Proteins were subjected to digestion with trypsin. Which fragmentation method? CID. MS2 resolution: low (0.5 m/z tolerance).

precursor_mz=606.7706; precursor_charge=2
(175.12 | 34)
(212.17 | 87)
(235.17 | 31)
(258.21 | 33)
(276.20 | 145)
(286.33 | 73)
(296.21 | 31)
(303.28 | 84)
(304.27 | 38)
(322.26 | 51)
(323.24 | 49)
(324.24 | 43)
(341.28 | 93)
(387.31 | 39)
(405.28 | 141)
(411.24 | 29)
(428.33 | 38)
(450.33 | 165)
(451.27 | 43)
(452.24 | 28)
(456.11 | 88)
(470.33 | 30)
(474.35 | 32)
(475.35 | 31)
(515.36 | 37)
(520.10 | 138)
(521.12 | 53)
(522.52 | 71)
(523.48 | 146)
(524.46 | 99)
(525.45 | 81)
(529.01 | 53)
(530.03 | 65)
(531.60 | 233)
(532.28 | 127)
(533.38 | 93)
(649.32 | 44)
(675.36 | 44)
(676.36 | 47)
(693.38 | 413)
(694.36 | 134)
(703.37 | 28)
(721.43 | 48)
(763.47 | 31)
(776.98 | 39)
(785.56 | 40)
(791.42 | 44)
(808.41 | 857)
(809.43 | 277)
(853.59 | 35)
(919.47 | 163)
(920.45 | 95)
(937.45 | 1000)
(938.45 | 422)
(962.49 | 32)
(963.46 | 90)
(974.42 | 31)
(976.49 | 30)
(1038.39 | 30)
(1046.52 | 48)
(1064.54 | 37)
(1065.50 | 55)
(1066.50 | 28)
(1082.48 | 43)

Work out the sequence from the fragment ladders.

A precursor at m/z 606.7706 with charge 2+ means a neutral mass of 1211.527 Da.

From a start of water plus a proton (19.018), the y ions read from the C-terminal end:
y1 175.12: +156.10 = R
y2 303.28: +128.16 = K/Q
y3 450.33: +147.05 = F
y5 693.38: +243.05 = a gap that may be D + K/Q, or E + N, or G + W, or R + S (this step gives no order)
y6 808.41: +115.03 = D
y7 937.45: +129.04 = E
y8 1065.50: +128.05 = K/Q
Difference between MH+ and the last y ion: 147.03 = possibly F, or M(+15.99)

b ladder, read from the N-terminal end, beginning with a proton (1.007):
b2 276.20: +275.19 = a gap that may be C(+57.02) + D, or F + K/Q, or K/Q + M(+15.99) (this step gives no order)
b3 405.28: +129.08 = E
b5 649.32: +244.04 = a gap that may be D + E, or F + P, or L/I + M, or M(+15.99) + P (this step gives no order)
b6 763.47: +114.15 = N
b8 1038.39: +274.92 = a gap that may be C(+57.02) + D, or F + K/Q, or K/Q + M(+15.99) (this step gives no order)
Taking water and the last b ion from MH+ leaves 156.13 = R

Given the precursor mass, the b ion at 649.32 and the y ion at 693.38 break bonds that are 129.16 apart: E

Partial sequence: [gap 147.03](K/Q)EDENF(K/Q)R.

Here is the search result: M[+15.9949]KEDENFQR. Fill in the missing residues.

M[+15.9949] weighs 147.035, for the gap of 147.03.
Peptide mass: 1211.524 Da (calculated).

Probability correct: 99%
Fragment annotation: y1 175.12, y2 303.28, y3 450.33, y5 693.38, y6 808.41, y7 937.45, y8 1065.50, b2 276.20, b3 405.28, b5 649.32, b6 763.47, b8 1038.39, y5-H2O 675.36, y5-NH3 676.36, y6-NH3 791.42, y7-H2O 919.47, b2-H2O 258.21, b3-H2O 387.31, y3 iso1 451.27, y5 iso1 694.36, y6 iso1 809.43, y7 iso1 938.45, y8 iso1 1066.50